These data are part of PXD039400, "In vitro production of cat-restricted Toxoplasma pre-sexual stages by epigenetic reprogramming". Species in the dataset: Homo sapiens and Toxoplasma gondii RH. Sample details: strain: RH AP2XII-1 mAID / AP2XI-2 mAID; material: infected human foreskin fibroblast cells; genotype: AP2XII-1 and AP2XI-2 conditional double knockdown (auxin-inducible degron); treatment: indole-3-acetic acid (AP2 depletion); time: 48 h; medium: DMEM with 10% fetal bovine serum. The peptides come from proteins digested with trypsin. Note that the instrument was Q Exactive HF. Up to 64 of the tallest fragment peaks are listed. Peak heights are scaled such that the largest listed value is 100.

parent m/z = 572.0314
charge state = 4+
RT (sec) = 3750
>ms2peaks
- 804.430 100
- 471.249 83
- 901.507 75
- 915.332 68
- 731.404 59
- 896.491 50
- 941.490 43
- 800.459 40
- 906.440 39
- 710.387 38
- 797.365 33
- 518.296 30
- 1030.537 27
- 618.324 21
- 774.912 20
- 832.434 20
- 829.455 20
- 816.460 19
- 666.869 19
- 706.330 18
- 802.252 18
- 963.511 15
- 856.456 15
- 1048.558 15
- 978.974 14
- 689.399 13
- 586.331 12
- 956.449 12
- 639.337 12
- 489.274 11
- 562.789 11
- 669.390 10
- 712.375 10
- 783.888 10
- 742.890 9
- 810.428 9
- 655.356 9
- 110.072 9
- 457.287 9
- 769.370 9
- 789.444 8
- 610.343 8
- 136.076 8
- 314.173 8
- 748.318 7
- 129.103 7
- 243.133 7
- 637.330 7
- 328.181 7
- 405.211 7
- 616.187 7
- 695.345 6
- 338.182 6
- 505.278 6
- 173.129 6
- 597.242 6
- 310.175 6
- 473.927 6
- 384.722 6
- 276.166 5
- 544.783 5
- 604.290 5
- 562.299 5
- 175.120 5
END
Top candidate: HKEDYESLM(ox)RPDLHLETR (prob. 0.90)
Molecular formula: C97H153N29O33S
Mass error: +2.6 ppm
Explained intensity: 7%
Cleavages seen: 6 of 17
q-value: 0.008
From protein: Eukaryotic translation initiation factor 3 subunit 10, putative (BN1205_047740, B9PUT9)
Taxon: Toxoplasma gondii
Order taken from the database: H1-D12
Labelled peaks:
110.072 Imm-H
136.076 Imm-Y
175.120 y1
276.166 y2
328.181 y5²⁺
384.722 y6²⁺
405.211 y3
518.296 y4
655.356 y5